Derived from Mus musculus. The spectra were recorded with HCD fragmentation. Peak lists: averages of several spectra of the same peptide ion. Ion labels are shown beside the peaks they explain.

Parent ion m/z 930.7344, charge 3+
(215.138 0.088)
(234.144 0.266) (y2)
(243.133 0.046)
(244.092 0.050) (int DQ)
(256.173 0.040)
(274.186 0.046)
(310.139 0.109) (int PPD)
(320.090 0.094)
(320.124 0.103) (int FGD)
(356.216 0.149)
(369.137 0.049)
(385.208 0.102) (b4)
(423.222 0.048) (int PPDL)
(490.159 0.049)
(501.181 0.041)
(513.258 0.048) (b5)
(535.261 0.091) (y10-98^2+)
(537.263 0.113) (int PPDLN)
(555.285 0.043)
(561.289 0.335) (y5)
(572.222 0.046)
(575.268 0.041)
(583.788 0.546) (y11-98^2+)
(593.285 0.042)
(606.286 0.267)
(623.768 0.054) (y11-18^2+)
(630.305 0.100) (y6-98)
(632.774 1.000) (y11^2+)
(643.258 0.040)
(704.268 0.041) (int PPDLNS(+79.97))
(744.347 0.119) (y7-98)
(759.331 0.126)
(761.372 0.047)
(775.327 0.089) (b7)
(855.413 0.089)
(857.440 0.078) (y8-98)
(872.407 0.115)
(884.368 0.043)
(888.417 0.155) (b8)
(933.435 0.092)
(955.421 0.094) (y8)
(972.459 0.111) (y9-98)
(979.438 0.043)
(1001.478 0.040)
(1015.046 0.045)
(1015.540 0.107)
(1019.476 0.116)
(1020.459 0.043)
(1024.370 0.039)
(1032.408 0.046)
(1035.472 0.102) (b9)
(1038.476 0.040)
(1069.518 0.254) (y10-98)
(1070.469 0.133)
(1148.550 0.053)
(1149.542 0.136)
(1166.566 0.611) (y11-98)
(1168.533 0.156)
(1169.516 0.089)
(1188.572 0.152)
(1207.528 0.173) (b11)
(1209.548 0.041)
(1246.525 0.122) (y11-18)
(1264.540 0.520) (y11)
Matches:
#1 LGVDQM(+15.99)DLFGDMSTPPDLNS(+79.97)PTESK: 0.80
#2 LGVDQMDLFGDM(+15.99)STPPDLNS(+79.97)PTESK: 0.20
The fragments leave the site open.
Protein match: Disabled homolog 2 (Dab2, P98078)